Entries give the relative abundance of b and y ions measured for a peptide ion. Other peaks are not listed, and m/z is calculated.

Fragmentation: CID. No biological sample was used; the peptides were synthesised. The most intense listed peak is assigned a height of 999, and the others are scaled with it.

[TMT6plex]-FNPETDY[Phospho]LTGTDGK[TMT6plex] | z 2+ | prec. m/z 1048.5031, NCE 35
376.276 <160> y1
377.239 <180> b1
433.297 <999> y2
460.766 <70> y7²⁺
491.282 <669> b2
548.324 <90> y3
588.334 <30> b3
649.372 <30> y4
690.318 <30> y10²⁺
706.393 <180> y5
717.377 <180> b4
754.840 <240> y11²⁺
803.366 <20> y12²⁺
807.441 <200> y6
818.425 <90> b5
860.387 <50> y13²⁺
920.525 <120> y7
933.452 <759> b6
1163.555 <460> y8
1176.481 <70> b7
1278.582 <80> y9
1289.565 <120> b8
1379.629 <160> y10
1390.613 <40> b9
1447.634 <30> b10
1508.672 <60> y11
1548.682 <20> b11
1605.725 <480> y12
1663.709 <669> b12
1719.768 <160> y13
1720.730 <100> b13

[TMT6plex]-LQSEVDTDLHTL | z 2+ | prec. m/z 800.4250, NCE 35
343.254 <30> b1
370.208 <80> y3
471.313 <50> b2
483.293 <90> y4
558.345 <20> b3
565.272 <10> y10²⁺
598.320 <20> y5
684.354 <999> b10²⁺
687.387 <110> b4
699.367 <130> y6
734.878 <769> b11²⁺
814.394 <20> y7
901.483 <350> b6
913.463 <20> y8
1002.531 <50> b7
1117.557 <699> b8
1129.537 <10> y10
1230.641 <749> b9
1257.596 <20> y11
1367.700 <10> b10

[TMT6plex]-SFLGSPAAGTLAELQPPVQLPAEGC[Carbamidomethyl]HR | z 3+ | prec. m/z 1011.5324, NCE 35
464.271 <20> b2
472.209 <30> y3
529.230 <70> y4
577.355 <50> b3
632.317 <20> y11²⁺
634.376 <40> b4
658.273 <20> y5
680.843 <999> y12²⁺
721.408 <190> b5
729.310 <10> y6
744.872 <20> y13²⁺
801.414 <20> y14²⁺
818.461 <10> b6
826.362 <310> y7
865.936 <20> y15²⁺
889.498 <100> b7
901.454 <20> y16²⁺
939.447 <90> y8
957.996 <20> y17²⁺
960.535 <130> b8
1017.557 <30> b9
1067.505 <60> y9
1118.604 <80> b10
1156.594 <20> y22²⁺
1166.573 <20> y10
1200.110 <10> y23²⁺
1228.621 <20> y24²⁺
1231.688 <70> b11
1263.626 <90> y11
1285.163 <20> y25²⁺
1302.725 <70> b12
1358.697 <10> y26²⁺
1360.679 <829> y12
1429.739 <30> b26²⁺
1431.768 <80> b13
1488.738 <60> y13
1544.852 <80> b14
1601.822 <10> y14
1672.911 <410> b15
1730.864 <20> y15

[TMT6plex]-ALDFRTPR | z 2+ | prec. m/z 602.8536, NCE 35
175.119 <10> y1
272.172 <30> y2
301.207 <50> b1
338.698 <40> y5²⁺
373.219 <40> y3
414.291 <40> b2
416.748 <40> b5²⁺
467.271 <40> b6²⁺
515.798 <210> b7²⁺
529.320 <999> y4
676.389 <639> y5
791.416 <40> y6
832.488 <30> b5
904.500 <20> y7
933.536 <20> b6
1030.588 <40> b7

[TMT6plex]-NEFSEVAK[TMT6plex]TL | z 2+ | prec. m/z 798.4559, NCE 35
344.213 <110> b1
445.281 <90> y6²⁺
473.256 <290> b2
488.797 <10> y7²⁺
590.407 <180> y3
620.324 <190> b3
661.445 <250> y4
682.385 <999> b8²⁺
707.356 <90> b4
732.909 <470> b9²⁺
760.513 <260> y5
836.399 <270> b5
889.556 <80> y6
935.467 <220> b6
976.588 <280> y7
1006.504 <170> b7
1123.656 <310> y8
1252.699 <110> y9

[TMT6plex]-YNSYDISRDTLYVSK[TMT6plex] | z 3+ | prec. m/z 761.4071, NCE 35
376.276 <126> y1
393.234 <57> b1
463.308 <241> y2
507.276 <34> b2
527.803 <11> y7²⁺
562.376 <195> y3
594.308 <46> b3
605.853 <23> y8²⁺
614.812 <80> b8²⁺
649.369 <69> y9²⁺
672.325 <218> b9²⁺
705.911 <999> y10²⁺
722.849 <92> b10²⁺
725.440 <253> y4
779.391 <57> b11²⁺
838.524 <80> y5
844.956 <23> y12²⁺
860.923 <172> b12²⁺
872.399 <815> b5
888.472 <69> y13²⁺
910.457 <103> b13²⁺
939.571 <172> y6
945.494 <184> y14²⁺
953.973 <80> b14²⁺
985.483 <103> b6
1054.598 <218> y7
1072.515 <34> b7

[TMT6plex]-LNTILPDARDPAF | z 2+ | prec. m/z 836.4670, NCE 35
334.176 <10> y3
343.254 <90> b1
457.297 <40> b2
558.345 <90> b3
605.304 <40> y5
612.369 <70> b9²⁺
669.883 <559> b10²⁺
671.429 <210> b4
676.341 <999> y6
718.409 <20> b11²⁺
753.927 <220> b12²⁺
784.513 <310> b5
791.368 <30> y7
881.566 <10> b6
888.421 <130> y8
996.593 <789> b7
1001.505 <90> y9
1067.630 <20> b8
1114.589 <40> y10
1215.637 <30> y11
1329.680 <60> y12
1338.758 <10> b10

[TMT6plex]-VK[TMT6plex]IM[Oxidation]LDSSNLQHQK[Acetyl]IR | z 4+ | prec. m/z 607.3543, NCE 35
175.119 <20> y1
284.500 <10> y6³⁺
288.203 <30> y2
329.239 <30> b1
343.752 <40> b2²⁺
362.217 <210> y5²⁺
400.294 <80> b3²⁺
418.230 <20> y10³⁺
456.572 <40> y11³⁺
458.309 <140> y3
473.812 <90> b4²⁺
482.788 <60> y7²⁺
530.354 <40> b5²⁺
539.809 <20> y8²⁺
543.279 <20> y13³⁺
580.974 <40> y14³⁺
583.325 <90> y9²⁺
586.367 <629> y4
587.867 <999> b6²⁺
614.350 <40> b12³⁺
626.841 <150> y10²⁺
631.383 <80> b7²⁺
657.036 <80> b13³⁺
674.899 <80> b8²⁺
684.355 <20> y11²⁺
686.497 <30> b2
700.060 <390> y15³⁺
713.738 <60> b14³⁺
723.426 <509> y5
731.921 <559> b9²⁺
740.897 <20> y12²⁺
751.433 <130> b15³⁺
788.463 <230> b10²⁺
799.581 <20> b3
814.415 <20> y13²⁺
851.485 <110> y6
852.492 <320> b11²⁺
921.021 <20> b12²⁺
964.569 <10> y7

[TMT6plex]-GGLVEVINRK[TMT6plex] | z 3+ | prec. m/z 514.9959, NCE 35
376.276 <100> y1
380.256 <20> y4²⁺
429.790 <999> y5²⁺
457.297 <60> b3
494.311 <20> y6²⁺
543.845 <30> y7²⁺
556.366 <90> b4
584.356 <80> b9²⁺
600.387 <10> y8²⁺
628.898 <150> y9²⁺
685.408 <480> b5
784.477 <100> b6
897.561 <20> b7

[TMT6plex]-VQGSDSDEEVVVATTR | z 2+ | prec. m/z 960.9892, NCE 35
329.239 <190> b1
377.214 <40> y3
448.251 <80> y4
457.297 <180> b2
514.319 <70> b3
547.320 <100> y5
601.351 <80> b4
646.388 <140> y6
716.378 <819> b5
745.457 <240> y7
803.410 <70> b6
874.499 <180> y8
918.437 <709> b7
1003.542 <789> y9
1047.479 <160> b8
1118.569 <70> y10
1176.522 <390> b9
1205.601 <999> y11
1275.590 <270> b10
1320.628 <120> y12
1374.659 <220> b11
1407.660 <80> y13
1464.681 <330> y14
1473.727 <200> b12
1544.764 <90> b13
1592.740 <140> y15
1645.812 <30> b14
1746.859 <40> b15